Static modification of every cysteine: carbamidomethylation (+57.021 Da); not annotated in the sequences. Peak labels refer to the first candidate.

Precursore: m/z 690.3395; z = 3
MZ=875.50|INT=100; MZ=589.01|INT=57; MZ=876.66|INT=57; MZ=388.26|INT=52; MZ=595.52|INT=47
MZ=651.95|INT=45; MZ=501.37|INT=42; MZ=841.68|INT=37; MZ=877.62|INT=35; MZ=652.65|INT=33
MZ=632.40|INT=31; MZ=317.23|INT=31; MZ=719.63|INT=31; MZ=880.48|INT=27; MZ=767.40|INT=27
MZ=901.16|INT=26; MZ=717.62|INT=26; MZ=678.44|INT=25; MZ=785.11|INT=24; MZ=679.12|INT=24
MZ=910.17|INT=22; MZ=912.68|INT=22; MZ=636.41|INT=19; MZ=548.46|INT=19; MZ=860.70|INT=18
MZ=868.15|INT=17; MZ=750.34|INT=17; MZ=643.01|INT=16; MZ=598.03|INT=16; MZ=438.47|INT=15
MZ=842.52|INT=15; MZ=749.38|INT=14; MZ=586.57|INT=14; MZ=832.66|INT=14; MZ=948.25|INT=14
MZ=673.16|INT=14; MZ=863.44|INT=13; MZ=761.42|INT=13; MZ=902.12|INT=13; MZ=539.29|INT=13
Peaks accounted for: 317.23 y3, 388.26 y4, 501.37 y5, 632.40 y6, 761.42 y7, 875.50 y8, 438.47 y8 2+, 595.52 y11 2+, 651.95 y12 2+, 717.62 y13 2+, 860.70 y16 2+, 910.17 y17 2+, 636.41 b6, 767.40 b7, 880.48 b8, 548.46 b10 2+, 598.03 b11 2+, 719.63 b13 2+, 785.11 b14 2+, 841.68 b15 2+, 912.68 b17 2+, 948.25 b18 2+, 643.01 y12-H2O 2+, 901.16 y17-H2O 2+, 749.38 b7-H2O, 750.34 b7-NH3, 863.44 b8-NH3, 539.29 b10-H2O 2+, 589.01 b11-H2O 2+, 832.66 b15-H2O 2+, 868.15 b16-H2O 2+, 876.66 y8 M+1
Assignment: SYVNTAMINTVNEMLAAAR
Confidence: 99%
Chemical formula: C87H145N25O29S2 | Monoisotopic mass: 2068.0081 Da | Precursor mass error: -5.5 ppm | Explained intensity: 84% | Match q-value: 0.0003

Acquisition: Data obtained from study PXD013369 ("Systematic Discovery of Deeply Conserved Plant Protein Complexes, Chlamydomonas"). Sample source (organism): Chlamydomonas reinhardtii. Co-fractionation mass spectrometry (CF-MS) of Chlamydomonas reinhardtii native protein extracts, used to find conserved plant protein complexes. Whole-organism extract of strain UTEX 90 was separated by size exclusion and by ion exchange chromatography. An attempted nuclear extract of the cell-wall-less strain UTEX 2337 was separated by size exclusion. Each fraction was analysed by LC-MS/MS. Conditions of this sample: run type: fraction series; strain: UTEX 2337 (cell wall-less); material: whole cells; extract: nuclear extract (CelLytic PN kit); method: size exclusion fractionation (BioSep-SEC-s4000), Orbitrap Fusion; fraction: 34. Cleaved with trypsin. Fragment m/z values are accurate only to about 0.5.